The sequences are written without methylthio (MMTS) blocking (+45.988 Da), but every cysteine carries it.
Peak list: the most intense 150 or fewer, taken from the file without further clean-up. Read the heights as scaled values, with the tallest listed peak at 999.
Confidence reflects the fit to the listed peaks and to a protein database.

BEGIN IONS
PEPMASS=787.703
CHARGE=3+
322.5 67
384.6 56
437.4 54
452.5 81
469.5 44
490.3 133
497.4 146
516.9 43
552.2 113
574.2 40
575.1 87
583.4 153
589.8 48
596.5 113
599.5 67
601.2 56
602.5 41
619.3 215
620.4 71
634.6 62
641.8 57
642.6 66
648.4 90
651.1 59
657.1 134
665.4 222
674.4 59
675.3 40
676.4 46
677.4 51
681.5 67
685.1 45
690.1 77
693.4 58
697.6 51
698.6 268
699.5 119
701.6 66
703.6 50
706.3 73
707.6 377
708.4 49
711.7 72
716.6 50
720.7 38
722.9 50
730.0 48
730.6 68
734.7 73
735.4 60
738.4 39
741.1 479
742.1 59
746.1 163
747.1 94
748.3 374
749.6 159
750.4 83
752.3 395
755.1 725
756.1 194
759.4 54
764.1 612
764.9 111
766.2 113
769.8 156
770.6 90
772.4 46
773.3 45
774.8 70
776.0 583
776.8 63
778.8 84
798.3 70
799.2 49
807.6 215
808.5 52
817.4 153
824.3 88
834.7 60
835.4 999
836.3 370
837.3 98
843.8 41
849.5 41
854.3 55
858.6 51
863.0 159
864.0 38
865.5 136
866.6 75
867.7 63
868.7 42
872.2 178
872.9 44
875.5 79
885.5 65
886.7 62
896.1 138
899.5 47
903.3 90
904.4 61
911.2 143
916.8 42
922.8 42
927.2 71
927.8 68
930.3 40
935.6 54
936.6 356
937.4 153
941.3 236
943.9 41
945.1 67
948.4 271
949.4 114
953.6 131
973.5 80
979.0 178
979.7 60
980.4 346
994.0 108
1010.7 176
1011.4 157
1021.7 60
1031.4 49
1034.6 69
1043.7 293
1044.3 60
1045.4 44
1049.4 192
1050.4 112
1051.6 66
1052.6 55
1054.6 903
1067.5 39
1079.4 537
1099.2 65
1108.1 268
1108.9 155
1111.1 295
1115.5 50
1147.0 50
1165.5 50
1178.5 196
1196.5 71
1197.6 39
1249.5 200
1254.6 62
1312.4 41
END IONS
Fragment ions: y(4) = 490.3; y(5) = 619.3; y(6) = 748.3; y(7) = 835.4; y(8) = 948.4; y(9) = 1049.4; y(10) = 1196.5; b(7) = 903.3; b(7) 2+ = 452.5; b(9) = 1165.5; b(9) 2+ = 583.4; b(10) 2+ = 657.1; b(11) 2+ = 707.6; b(12) 2+ = 764.1; b(13) 2+ = 807.6; b(14) 2+ = 872.2; b(15) 2+ = 936.6; b(16) 2+ = 994.0; b(17) 2+ = 1043.7; y(7)-H2O = 817.4; b(12)-H2O 2+ = 755.1; b(14)-H2O 2+ = 863.0; b(18) 2+ or y(18)-H2O 2+ = 1108.1; y(5) 13C = 620.4; y(7) 13C = 836.3; b(7) 13C = 904.4; y(8) 13C = 949.4; y(10) 13C = 1197.6
Putative peptide: QRENFDIFDFTLSEEDVEK [very high]
Modified residues: none
Calculated monoisotopic mass: 2360.0808 Da
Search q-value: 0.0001
Precursor neutral mass: 2360.087 Da
Residues the ladder does not order: Q1-I7, F8-D9, E18-K19

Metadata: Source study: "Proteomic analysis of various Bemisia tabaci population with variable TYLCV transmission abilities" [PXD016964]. Species: Bemisia tabaci. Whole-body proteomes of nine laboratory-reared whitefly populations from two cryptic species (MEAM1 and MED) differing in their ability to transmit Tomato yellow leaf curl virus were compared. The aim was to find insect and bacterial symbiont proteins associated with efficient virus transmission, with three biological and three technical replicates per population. Experimental condition: material: whole adult insects; medium: cotton seedlings. Proteolytic enzyme: trypsin. MS/MS acquired on LTQ Orbitrap Velos. Fragment masses are of low resolution, good to about 0.5 m/z.